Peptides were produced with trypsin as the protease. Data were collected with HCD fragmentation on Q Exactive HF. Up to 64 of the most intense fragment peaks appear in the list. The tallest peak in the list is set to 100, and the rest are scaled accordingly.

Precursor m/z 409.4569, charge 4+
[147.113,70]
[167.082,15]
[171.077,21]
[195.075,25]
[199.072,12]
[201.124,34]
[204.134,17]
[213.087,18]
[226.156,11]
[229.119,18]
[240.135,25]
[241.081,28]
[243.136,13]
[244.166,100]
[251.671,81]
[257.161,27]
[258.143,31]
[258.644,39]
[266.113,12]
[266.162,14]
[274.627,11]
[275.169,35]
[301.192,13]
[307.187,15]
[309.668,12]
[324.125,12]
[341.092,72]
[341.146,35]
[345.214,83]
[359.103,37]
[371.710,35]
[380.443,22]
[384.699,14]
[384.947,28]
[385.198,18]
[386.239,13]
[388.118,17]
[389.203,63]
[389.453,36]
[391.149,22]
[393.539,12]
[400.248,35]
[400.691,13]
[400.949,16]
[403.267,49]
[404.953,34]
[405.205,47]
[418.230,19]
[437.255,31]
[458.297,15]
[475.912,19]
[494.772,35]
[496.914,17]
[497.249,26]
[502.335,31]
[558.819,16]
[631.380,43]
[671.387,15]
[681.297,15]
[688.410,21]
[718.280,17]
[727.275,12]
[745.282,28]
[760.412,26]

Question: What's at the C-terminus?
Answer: It is lysine (K).

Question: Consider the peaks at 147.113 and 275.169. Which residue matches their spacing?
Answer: Gap: 128.056 | Match: glutamine (Q) | Residue mass: 128.059

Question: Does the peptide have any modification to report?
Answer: Yes, modified as follows: oxidation on M3.

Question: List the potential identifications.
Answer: QEM[Oxidation]NKDLEEVKQK
Assignment confidence: 0.99

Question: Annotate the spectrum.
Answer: [(147.113, "y1"), (275.169, "y2"), (403.267, "y3"), (502.335, "y4"), (251.671, "y4^2"), (631.380, "y5"), (760.412, "y6"), (437.255, "y7^2"), (494.772, "y8^2"), (558.819, "y9^2"), (496.914, "b12^3"), (257.161, "y2-H2O"), (258.143, "y2-NH3"), (386.239, "y3-NH3"), (307.187, "y5-H2O^2"), (371.710, "y6-H2O^2"), (241.081, "b2-NH3"), (341.146, "b3-CH4SO"), (388.118, "b3-NH3"), (745.282, "b6-NH3"), (404.953, "prec-H2O^4"), (405.205, "prec-NH3^4"), (497.249, "b12^3+i")]

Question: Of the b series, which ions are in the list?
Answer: b12.

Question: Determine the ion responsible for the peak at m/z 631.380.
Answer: The signal at m/z 631.380 corresponds to y5, namely the last 5 residues (EVKQK), charge 1+.

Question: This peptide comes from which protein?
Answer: Apolipoprotein A-I (Apoa1, Q00623), residues 107 to 119.